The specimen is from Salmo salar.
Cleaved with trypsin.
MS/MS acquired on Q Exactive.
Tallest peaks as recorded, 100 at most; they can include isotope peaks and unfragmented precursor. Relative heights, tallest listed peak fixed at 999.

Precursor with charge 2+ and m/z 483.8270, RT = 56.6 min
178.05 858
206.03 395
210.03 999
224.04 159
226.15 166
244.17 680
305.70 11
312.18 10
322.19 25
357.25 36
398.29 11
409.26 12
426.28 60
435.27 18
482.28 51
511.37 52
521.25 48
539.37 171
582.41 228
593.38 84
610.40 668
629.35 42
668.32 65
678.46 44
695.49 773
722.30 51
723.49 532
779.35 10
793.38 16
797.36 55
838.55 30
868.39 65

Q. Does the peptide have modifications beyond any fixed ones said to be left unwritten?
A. No.

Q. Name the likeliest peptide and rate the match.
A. RGLVLALPK, 99%

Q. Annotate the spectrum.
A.
226.15	y2-H2O
244.17	y2
305.70	b6^2
357.25	y3
398.29	a4
409.26	b4-NH3
426.28	b4
511.37	a5
539.37	b5
582.41	a6
593.38	b6-NH3
610.40	b6
695.49	a7
723.49	b7

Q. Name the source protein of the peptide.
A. Mannose-binding protein C (MBL2, B5XEZ1), residues 148 to 156 (other genes whose proteins hold it: 2).

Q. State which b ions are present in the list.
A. b4, b5, b6 and b7.

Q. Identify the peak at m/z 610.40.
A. For m/z 610.40, the assignment is b6: the first 6 residues (RGLVLA), charge 1+.